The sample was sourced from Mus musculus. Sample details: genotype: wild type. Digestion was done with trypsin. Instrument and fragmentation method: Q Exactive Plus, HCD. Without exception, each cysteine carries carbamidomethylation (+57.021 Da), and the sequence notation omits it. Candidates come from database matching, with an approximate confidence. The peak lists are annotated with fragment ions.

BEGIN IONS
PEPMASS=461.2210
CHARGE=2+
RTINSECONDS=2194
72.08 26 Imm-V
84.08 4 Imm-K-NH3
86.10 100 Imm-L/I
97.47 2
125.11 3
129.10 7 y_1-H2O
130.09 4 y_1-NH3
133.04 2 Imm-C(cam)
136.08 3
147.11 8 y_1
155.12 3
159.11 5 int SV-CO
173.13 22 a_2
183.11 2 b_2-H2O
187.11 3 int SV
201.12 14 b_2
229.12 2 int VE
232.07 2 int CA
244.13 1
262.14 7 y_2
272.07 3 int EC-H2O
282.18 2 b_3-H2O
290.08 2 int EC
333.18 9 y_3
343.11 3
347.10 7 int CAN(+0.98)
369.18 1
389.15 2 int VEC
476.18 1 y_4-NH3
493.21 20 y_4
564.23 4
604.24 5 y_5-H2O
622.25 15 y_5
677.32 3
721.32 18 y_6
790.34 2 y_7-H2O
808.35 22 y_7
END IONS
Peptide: LSVECAN(+0.98)K - 99%
Modified residues: deamidation on N7
Chemical formula: C37H64N10O15S
Monoisotopic mass: 920.4273 Da
Matched intensity: 93%
From protein: Synaptophysin (Syp, Q62277)
Organism: Mus musculus
Neutral mass: 920.427 Da
Residues whose order the peaks leave open: none